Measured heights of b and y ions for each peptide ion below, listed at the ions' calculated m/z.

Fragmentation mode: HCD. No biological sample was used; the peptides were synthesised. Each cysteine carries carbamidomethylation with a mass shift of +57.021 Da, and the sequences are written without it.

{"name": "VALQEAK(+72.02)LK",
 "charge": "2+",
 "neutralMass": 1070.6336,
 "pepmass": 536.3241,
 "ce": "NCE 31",
 "peaks": [[147.113, 100, "y1"], [171.113, 55, "b2"], [260.197, 11, "y2"], [284.197, 12, "b3"], [394.729, 6, "y6²⁺"], [406.729, 2, "b7²⁺"], [412.255, 4, "b4"], [451.271, 8, "y7²⁺"], [460.313, 16, "y3"], [531.350, 21, "y4"], [541.298, 10, "b5"], [660.393, 54, "y5"], [788.451, 52, "y6"], [901.535, 32, "y7"], [925.535, 2, "b8"], [972.572, 14, "y8"]]}

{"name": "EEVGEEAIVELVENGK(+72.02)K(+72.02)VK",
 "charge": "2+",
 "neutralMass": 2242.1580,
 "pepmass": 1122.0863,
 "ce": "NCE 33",
 "peaks": [[147.113, 8, "y1"], [246.181, 11, "y2"], [259.092, 63, "b2"], [358.161, 11, "b3"], [415.182, 30, "b4"], [446.297, 50, "y3"], [544.225, 16, "b5"], [646.413, 15, "y4"], [673.268, 8, "b6"], [703.435, 38, "y5"], [744.305, 38, "b7"], [817.478, 54, "y6"], [857.389, 22, "b8"], [946.520, 63, "y7"], [956.457, 6, "b9"], [1045.589, 73, "y8"], [1085.500, 7, "b10"], [1158.673, 53, "y9"], [1287.715, 85, "y10"], [1386.784, 100, "y11"], [1499.868, 36, "y12"], [1570.905, 23, "y13"], [1699.948, 12, "y14"]]}

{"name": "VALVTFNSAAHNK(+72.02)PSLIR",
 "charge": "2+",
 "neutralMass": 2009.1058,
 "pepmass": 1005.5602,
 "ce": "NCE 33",
 "peaks": [[171.113, 68, "b2"], [175.119, 88, "y1"], [284.197, 100, "b3"], [484.313, 20, "b5"], [585.372, 89, "y5"], [763.907, 25, "y13²⁺"], [899.531, 54, "y7"], [1036.590, 88, "y8"], [1107.627, 54, "y9"], [1178.664, 32, "y10"], [1265.696, 49, "y11"], [1379.739, 71, "y12"], [1526.807, 40, "y13"], [1627.855, 96, "y14"]]}

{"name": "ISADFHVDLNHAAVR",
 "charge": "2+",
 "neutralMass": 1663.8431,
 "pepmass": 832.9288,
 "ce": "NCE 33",
 "peaks": [[175.119, 37, "y1"], [201.123, 15, "b2"], [274.187, 4, "y2"], [345.224, 10, "y3"], [387.187, 19, "b4"], [416.262, 14, "y4"], [443.209, 3, "b8²⁺"], [497.775, 3, "y9²⁺"], [534.256, 3, "b5"], [553.320, 14, "y5"], [566.305, 38, "y10²⁺"], [625.302, 4, "b11²⁺"], [639.839, 24, "y11²⁺"], [660.820, 4, "b12²⁺"], [667.363, 20, "y6"], [671.315, 25, "b6"], [697.352, 11, "y12²⁺"], [732.871, 13, "y13²⁺"], [770.383, 14, "b7"], [776.387, 22, "y14²⁺"], [780.448, 49, "y7"], [885.410, 9, "b8"], [895.474, 100, "y8"], [994.543, 92, "y9"], [998.494, 4, "b9"], [1112.537, 3, "b10"], [1131.602, 50, "y10"], [1249.596, 3, "b11"], [1278.670, 12, "y11"], [1320.633, 4, "b12"], [1391.670, 3, "b13"], [1393.697, 6, "y12"], [1464.734, 3, "y13"]]}

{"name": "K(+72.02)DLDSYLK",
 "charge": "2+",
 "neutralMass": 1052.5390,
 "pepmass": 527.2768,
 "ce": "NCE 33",
 "peaks": [[147.113, 52, "y1"], [260.197, 35, "y2"], [316.150, 63, "b2"], [423.260, 14, "y3"], [429.234, 22, "b3"], [510.292, 41, "y4"], [544.261, 12, "b4"], [625.319, 36, "y5"], [631.293, 8, "b5"], [738.403, 77, "y6"], [794.357, 5, "b6"], [853.430, 100, "y7"], [907.441, 1, "b7"]]}

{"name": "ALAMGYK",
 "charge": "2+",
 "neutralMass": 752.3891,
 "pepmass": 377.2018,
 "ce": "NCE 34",
 "peaks": [[147.113, 100, "y1"], [185.128, 38, "b2"], [310.176, 26, "y2"], [367.198, 42, "y3"], [498.238, 28, "y4"], [569.275, 67, "y5"], [682.359, 12, "y6"]]}